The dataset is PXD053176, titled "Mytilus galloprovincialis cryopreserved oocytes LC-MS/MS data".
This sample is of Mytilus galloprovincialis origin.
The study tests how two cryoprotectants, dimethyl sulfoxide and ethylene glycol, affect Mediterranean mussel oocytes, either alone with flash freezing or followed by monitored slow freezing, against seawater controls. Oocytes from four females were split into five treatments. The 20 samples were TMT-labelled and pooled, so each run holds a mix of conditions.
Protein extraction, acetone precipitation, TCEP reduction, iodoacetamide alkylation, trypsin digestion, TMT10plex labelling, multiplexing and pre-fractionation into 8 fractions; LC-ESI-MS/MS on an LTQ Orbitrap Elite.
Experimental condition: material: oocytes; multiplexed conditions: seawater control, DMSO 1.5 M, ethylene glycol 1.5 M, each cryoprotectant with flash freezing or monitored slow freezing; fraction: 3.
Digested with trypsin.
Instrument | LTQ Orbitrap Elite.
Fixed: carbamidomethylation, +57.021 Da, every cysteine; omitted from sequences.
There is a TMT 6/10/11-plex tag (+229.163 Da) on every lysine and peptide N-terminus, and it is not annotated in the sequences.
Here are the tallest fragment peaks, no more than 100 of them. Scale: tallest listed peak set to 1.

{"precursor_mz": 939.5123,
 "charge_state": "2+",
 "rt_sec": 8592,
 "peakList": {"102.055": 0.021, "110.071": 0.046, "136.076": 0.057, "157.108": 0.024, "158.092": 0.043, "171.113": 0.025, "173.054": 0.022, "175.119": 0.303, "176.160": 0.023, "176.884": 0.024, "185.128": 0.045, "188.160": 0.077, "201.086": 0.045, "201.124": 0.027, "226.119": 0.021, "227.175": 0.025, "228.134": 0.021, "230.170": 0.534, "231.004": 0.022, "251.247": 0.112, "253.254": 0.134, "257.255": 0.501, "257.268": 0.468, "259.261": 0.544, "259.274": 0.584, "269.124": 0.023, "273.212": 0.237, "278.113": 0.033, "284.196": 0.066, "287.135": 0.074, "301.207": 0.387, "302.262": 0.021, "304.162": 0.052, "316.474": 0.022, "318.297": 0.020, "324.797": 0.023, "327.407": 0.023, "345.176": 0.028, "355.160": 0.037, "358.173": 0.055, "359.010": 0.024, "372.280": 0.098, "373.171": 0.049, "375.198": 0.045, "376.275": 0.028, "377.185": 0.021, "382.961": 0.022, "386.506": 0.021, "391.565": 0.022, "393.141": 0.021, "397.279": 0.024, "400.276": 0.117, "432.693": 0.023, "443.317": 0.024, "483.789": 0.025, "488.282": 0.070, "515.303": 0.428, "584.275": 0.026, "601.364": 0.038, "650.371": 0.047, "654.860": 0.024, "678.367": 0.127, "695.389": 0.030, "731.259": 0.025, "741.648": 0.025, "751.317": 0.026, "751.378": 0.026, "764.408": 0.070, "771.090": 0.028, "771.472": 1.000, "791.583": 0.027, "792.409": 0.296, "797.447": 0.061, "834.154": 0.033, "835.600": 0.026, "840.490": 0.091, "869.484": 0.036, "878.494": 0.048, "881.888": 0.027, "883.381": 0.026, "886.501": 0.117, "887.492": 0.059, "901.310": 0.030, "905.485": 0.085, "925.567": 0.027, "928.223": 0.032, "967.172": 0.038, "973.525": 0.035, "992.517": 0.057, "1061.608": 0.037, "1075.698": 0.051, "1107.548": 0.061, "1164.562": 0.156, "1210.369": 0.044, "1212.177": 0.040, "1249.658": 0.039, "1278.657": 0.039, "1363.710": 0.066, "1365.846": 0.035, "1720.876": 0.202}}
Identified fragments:
771.472,y7
230.170,intact tag
515.303,b3
301.207,b1
175.119,y1
792.409,b5
273.212,a1
1164.562,b9
678.367,b4
886.501,y8
400.276,b2
372.280,a2
905.485,b6
287.135,y2-NH3
488.282,y4
764.408,a5
1363.710,y12
284.196,int GLI
1107.548,b8
887.492,b6-H2O
992.517,b7
136.076,imm. Y
358.173,y3-NH3
304.162,y2
373.171,int LSN(+0.98)G
650.371,a4
375.198,y3
201.086,int AE
185.128,int LA
158.092,y1-NH3
601.364,y5
869.484,y8-NH3
973.525,y9
278.113,int YN
201.124,int LS
171.113,int GL
227.175,int LI
397.279,int GLIL
157.108,y1-H2O
173.054,int N(+0.98)G
393.141,int DYN
102.055,imm. E
228.134,int NL
Best hit: AVDYNLSN(+0.98)GLILAER (confidence 0.99)
Calculated monoisotopic mass: 1877.0097 Da | Precursor error: +0.2 ppm | Intensity explained: 56% | Bonds covered: 14 of 14 | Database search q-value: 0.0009 | Protein match: Alpha-1,4-N-acetylglucosaminyltransferase (MGAL_10B079203, A0A8B6DR14) | Order not fixed by the main ion series: none